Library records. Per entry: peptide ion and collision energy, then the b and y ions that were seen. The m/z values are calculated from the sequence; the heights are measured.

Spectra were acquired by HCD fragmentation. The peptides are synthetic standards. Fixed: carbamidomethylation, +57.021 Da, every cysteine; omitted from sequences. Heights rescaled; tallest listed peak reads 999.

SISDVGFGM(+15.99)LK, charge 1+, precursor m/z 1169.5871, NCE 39
767.412 Th, 74 y7
668.344 Th, 137 y6
611.322 Th, 74 y5
559.272 Th, 158 b6
502.251 Th, 84 b5
464.254 Th, 326 y4
407.232 Th, 200 y3
403.182 Th, 589 b4
260.197 Th, 704 y2
201.123 Th, 999 b2
147.113 Th, 473 y1

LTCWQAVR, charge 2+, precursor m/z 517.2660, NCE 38
920.441 Th, 440 y7
819.393 Th, 999 y6
659.362 Th, 939 y5
473.283 Th, 599 y4
410.200 Th, 60 y6^2
375.170 Th, 20 b3
345.224 Th, 330 y3
274.187 Th, 100 y2
215.139 Th, 110 b2
175.119 Th, 360 y1

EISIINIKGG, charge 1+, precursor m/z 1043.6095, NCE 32
968.578 Th, 178 b9
783.461 Th, 339 b7
670.377 Th, 464 b6
601.367 Th, 357 y6
556.334 Th, 606 b5
488.283 Th, 553 y5
443.250 Th, 874 b4
374.240 Th, 268 y4
330.166 Th, 999 b3
261.156 Th, 874 y3
243.134 Th, 518 b2

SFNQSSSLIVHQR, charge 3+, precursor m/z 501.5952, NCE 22
1026.569 Th, 20 y9
708.373 Th, 20 y12^2
652.389 Th, 30 y5
634.839 Th, 999 y11^2
577.817 Th, 160 y10^2
539.305 Th, 60 y4
513.788 Th, 270 y9^2
477.209 Th, 20 b4
470.272 Th, 100 y8^2
440.236 Th, 50 y3
349.151 Th, 30 b3
303.178 Th, 20 y2
235.108 Th, 170 b2

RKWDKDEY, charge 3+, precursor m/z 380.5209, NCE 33
829.432 Th, 90 b6
714.405 Th, 200 b5
669.273 Th, 110 y5
586.310 Th, 989 b4
554.246 Th, 80 y4
479.741 Th, 250 b7^2
471.283 Th, 100 b3
415.219 Th, 539 b6^2
357.706 Th, 400 b5^2
311.124 Th, 30 y2
293.658 Th, 130 b4^2
285.203 Th, 639 b2
236.145 Th, 150 b3^2
182.081 Th, 999 y1
143.105 Th, 50 b2^2

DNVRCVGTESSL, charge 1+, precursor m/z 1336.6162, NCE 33
1221.589 Th, 999 y11
1205.521 Th, 70 b11
1107.546 Th, 80 y10
1031.458 Th, 290 b9
801.367 Th, 50 b7
744.346 Th, 60 b6
645.277 Th, 130 b5
485.247 Th, 350 b4
329.146 Th, 110 b3
230.077 Th, 180 b2

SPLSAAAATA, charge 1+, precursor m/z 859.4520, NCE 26
772.420 Th, 20 y9
770.404 Th, 340 b9
669.357 Th, 869 b8
598.320 Th, 999 b7
562.283 Th, 80 y7
527.282 Th, 909 b6
475.251 Th, 40 y6
456.245 Th, 330 b5
404.214 Th, 30 y5
385.208 Th, 160 b4
333.177 Th, 10 y4
298.176 Th, 270 b3
262.140 Th, 30 y3
191.103 Th, 20 y2
185.092 Th, 60 b2

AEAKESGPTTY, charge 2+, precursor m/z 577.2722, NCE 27
1082.500 Th, 23 y10
972.463 Th, 420 b10
953.457 Th, 704 y9
882.420 Th, 170 y8
871.416 Th, 772 b9
770.368 Th, 68 b8
673.315 Th, 318 b7
625.283 Th, 34 y6
616.294 Th, 193 b6
541.754 Th, 23 y10^2
538.251 Th, 125 y5
529.262 Th, 125 b5
486.735 Th, 102 b10^2
481.229 Th, 136 y4
477.232 Th, 23 y9^2
441.714 Th, 23 y8^2
436.211 Th, 114 b9^2
400.219 Th, 45 b4
385.688 Th, 57 b8^2
384.177 Th, 34 y3
283.129 Th, 999 y2
272.124 Th, 102 b3
201.087 Th, 659 b2
182.081 Th, 659 y1

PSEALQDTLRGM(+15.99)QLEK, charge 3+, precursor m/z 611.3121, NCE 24
867.938 Th, 999 y15^2
824.422 Th, 666 y14^2
759.901 Th, 333 y13^2
724.382 Th, 222 y12^2
667.840 Th, 222 y11^2
546.298 Th, 111 y9^2
185.092 Th, 222 b2

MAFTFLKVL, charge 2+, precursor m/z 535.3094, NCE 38
938.571 Th, 40 y8
867.534 Th, 30 y7
720.465 Th, 100 y6
711.353 Th, 10 b6
619.418 Th, 110 y5
598.269 Th, 40 b5
472.349 Th, 190 y4
451.201 Th, 90 b4
359.265 Th, 619 y3
350.153 Th, 250 b3
310.213 Th, 10 y5^2
231.170 Th, 170 y2
203.085 Th, 999 b2
132.102 Th, 220 y1

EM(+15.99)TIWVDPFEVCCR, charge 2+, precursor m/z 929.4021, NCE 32
1581.719 Th, 20 y12
1480.671 Th, 30 y11
1367.587 Th, 300 y10
1181.508 Th, 160 y9
1082.439 Th, 250 y8
967.412 Th, 999 y7
870.360 Th, 20 y6
776.365 Th, 10 b6
723.291 Th, 30 y5
677.296 Th, 20 b5
594.249 Th, 100 y4
495.180 Th, 70 y3
491.217 Th, 50 b4
378.133 Th, 130 b3
335.150 Th, 30 y2
277.085 Th, 130 b2
175.119 Th, 30 y1